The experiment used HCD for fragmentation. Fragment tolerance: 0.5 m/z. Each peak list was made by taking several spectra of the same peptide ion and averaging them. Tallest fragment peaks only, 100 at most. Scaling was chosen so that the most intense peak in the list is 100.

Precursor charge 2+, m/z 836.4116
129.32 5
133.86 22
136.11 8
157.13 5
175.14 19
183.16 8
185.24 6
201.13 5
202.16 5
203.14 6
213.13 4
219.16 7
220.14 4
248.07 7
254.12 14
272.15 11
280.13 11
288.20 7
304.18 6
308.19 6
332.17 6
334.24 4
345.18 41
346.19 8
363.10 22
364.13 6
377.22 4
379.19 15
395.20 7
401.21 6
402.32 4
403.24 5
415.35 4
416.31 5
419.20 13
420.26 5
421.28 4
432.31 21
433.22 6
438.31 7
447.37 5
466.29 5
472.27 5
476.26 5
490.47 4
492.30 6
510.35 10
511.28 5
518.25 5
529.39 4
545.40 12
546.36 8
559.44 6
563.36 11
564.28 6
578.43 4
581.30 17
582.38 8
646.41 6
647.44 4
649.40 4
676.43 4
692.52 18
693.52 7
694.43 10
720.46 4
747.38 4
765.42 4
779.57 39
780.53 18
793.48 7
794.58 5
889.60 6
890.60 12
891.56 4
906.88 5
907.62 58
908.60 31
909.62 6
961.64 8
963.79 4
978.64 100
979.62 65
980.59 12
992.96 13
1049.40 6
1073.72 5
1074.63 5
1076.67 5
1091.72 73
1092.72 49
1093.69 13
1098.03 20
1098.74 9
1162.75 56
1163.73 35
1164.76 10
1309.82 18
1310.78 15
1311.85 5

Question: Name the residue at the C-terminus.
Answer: Residue: arginine (R).

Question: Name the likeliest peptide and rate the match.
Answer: DSC[Carbamidomethyl]FALAQSFLSGLR, confident, 99%

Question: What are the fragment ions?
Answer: 288.20 is y2 | 432.31 is y4 | 545.40 is y5 | 692.52 is y6 | 779.57 is y7 | 907.62 is y8 | 978.64 is y9 | 1091.72 is y10 | 1162.75 is y11 | 1309.82 is y12 | 203.14 is b2 | 363.10 is b3 | 510.35 is b4 | 581.30 is b5 | 694.43 is b6 | 765.42 is b7 | 157.13 is y1-H2O | 415.35 is y4-NH3 | 889.60 is y8-H2O | 890.60 is y8-NH3 | 961.64 is y9-NH3 | 1073.72 is y10-H2O | 185.24 is b2-H2O | 492.30 is b4-H2O | 563.36 is b5-H2O | 676.43 is b6-H2O | 747.38 is b7-H2O | 175.14 is a2 or y1 | 345.18 is b3-H2O or y3 | 364.13 is b3 M+1 | 433.22 is y4 M+1 | 582.38 is b5 M+1 | 693.52 is y6 M+1 | 780.53 is y7 M+1 | 891.56 is y8-NH3 M+1 | 908.60 is y8 M+1 | 979.62 is y9 M+1 | 1092.72 is y10 M+1 | 1163.73 is y11 M+1 | 1310.78 is y12 M+1

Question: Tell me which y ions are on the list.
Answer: y2, y4, y5, y6, y7, y8, y9, y10, y11 and y12.

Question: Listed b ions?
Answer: b2, b3, b4, b5, b6 and b7.

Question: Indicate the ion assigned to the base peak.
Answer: The signal at m/z 978.64 is annotated y9: the last 9 residues (AQSFLSGLR), charge 1+.

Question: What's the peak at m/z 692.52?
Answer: m/z: 692.52 | Ion: y6 | Description: the last 6 residues (FLSGLR), charge 1+